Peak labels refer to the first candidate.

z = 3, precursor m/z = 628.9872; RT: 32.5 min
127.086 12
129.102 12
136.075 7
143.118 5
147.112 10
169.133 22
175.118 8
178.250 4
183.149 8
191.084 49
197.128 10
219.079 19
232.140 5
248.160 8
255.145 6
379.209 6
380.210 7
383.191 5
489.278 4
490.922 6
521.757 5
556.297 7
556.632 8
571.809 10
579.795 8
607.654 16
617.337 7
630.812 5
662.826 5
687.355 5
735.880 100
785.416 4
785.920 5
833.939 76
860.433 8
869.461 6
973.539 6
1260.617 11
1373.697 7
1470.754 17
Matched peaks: 129.102 -> y1-H2O, 147.112 -> y1, 169.133 -> PV-CO internal, 191.084 -> a2, 197.128 -> PV internal, 219.079 -> b2, 248.160 -> y2, 556.297 -> y15(3+), 556.632 -> y15(3+)+i, 607.654 -> p-CH4SO(3+), 630.812 -> y11(2+), 687.355 -> y12(2+), 735.880 -> y13(2+), 785.416 -> y14(2+), 785.920 -> y14(2+)+i, 833.939 -> y15(2+), 869.461 -> y16(2+), 973.539 -> y9, 1260.617 -> y11, 1373.697 -> y12, 1470.754 -> y13
Rank 1: M(ox)APVPLDD(cam)SNRPASLTK
Confidence: about even, 40%
Could also be: M(ox)APVPLD(cam)DSNRPASLTK (less likely, 35%)
Too few site-determining ions to place the modification firmly.

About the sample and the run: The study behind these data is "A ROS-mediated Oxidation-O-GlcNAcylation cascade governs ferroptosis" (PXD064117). The material is from Homo sapiens. Sample details: material: immunoprecipitated FOXK2 protein; extract: FOXK2 immunoprecipitation, S-Trap digest. Cleaved with trypsin. Instrument: Orbitrap Fusion Lumos (fragmentation by HCD).